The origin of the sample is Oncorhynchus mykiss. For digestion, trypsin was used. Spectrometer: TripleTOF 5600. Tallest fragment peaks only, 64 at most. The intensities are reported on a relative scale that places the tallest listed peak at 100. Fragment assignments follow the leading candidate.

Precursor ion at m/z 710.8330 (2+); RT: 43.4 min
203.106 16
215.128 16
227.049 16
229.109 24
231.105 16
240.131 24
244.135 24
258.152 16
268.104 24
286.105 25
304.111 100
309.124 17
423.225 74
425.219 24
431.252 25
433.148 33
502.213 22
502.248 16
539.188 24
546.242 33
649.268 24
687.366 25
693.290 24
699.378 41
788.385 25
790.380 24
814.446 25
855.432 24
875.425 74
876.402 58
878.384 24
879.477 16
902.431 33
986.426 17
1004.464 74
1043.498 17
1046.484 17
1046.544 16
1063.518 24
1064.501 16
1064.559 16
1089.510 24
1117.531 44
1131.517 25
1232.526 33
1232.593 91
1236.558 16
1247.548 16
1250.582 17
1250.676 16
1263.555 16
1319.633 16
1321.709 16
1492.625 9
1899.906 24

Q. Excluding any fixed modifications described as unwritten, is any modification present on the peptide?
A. None to report.

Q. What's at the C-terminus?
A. K = lysine.

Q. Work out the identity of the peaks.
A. b3-H2O (286.105) | b3 (304.111) | y3 (423.225) | b5 (546.242) | y6 (788.385) | y7 (875.425) | y8 (1004.464) | y9 (1117.531) | y10 (1232.593)

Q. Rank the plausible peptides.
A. TSDIESTTYFEK, good, 90%

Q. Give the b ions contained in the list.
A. b3 and b5.